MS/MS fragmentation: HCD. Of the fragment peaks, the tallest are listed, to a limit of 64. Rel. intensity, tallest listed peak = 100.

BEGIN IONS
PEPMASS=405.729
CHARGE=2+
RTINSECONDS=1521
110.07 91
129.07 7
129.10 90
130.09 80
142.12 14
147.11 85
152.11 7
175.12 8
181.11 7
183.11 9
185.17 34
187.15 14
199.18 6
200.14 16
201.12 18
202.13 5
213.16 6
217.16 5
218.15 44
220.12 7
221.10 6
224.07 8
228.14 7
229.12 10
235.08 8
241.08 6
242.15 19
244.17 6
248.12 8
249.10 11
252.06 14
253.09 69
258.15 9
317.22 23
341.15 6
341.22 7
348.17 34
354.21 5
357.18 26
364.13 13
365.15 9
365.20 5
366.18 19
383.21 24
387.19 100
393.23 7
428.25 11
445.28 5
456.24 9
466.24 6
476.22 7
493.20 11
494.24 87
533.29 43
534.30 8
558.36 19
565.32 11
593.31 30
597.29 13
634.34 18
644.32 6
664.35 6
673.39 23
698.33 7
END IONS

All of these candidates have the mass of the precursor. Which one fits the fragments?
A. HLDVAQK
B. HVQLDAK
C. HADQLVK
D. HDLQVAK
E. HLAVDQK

Select D (HDLQVAK).

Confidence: almost certain, 99%
Fragment assignments:
- 110.07: H immonium
- 129.10: y1-H2O
- 494.24: b4
- 147.11: y1
- 130.09: y1-NH3
- 253.09: b2
- 218.15: y2
- 348.17: b3-H2O
- 593.31: b5
- 357.18: int(DLQ)
- 317.22: y3
- 673.39: y6
- 242.15: int(LQ)
- 558.36: y5
- 366.18: b3
- 201.12: y2-NH3
- 200.14: y2-H2O
- 428.25: y4-NH3
- 229.12: int(DL)
- 235.08: b2-H2O
- 228.14: int(QV)
- 341.22: int(LQV)
- 664.35: b6
- 466.24: a4
- 445.28: y4
- 202.13: y2-NH3 13C